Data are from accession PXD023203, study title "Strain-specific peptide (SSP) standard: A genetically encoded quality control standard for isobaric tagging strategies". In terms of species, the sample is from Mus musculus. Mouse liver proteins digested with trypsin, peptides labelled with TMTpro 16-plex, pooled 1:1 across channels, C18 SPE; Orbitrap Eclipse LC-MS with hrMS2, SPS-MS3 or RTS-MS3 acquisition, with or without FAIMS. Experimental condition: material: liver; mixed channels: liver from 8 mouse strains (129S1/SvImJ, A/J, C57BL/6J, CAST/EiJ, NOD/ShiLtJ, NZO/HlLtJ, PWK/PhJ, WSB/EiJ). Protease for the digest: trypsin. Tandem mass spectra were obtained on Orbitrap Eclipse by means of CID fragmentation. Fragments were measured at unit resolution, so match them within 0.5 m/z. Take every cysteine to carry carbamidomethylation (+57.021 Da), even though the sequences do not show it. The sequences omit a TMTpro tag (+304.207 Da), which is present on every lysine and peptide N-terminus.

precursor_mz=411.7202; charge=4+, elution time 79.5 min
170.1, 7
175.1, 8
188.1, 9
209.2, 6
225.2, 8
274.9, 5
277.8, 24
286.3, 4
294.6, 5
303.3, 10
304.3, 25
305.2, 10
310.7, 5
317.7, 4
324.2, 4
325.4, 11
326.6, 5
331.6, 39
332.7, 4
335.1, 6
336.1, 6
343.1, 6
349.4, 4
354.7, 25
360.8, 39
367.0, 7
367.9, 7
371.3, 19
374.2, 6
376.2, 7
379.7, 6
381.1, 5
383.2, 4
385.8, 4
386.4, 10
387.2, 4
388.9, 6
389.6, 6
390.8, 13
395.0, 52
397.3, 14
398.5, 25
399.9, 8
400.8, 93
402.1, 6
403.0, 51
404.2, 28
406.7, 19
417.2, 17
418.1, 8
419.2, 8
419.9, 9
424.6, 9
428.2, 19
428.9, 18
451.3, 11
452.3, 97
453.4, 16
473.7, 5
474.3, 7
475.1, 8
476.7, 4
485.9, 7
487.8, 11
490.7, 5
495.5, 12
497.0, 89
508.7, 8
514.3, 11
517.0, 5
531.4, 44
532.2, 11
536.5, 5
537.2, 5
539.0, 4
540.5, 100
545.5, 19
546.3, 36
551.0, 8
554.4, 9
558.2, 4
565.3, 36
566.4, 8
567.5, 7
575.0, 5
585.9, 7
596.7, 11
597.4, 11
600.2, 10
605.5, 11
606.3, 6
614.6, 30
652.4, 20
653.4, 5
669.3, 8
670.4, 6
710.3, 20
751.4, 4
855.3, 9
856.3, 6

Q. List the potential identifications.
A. FLSHWDHIT(fo)R 90%

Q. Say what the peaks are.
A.
175.1,y1
277.8,y4 2+
304.3,y2
331.6,y7 3+
360.8,y8 3+
417.2,y3
428.2,y6 2+
452.3,b1
453.4,b1 isotope
497.0,y7 2+
540.5,y8 2+
554.4,y4
565.3,b2
566.4,b2 isotope
596.7,y9 2+
605.5,b7-H2O 2+
614.6,b7 2+
652.4,b3
653.4,b3 isotope
669.3,y5
855.3,y6
856.3,y6 isotope

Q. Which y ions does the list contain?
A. y1, y2, y3, y4, y5, y6, y7, y8 and y9.

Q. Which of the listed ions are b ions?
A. b1, b2, b3 and b7.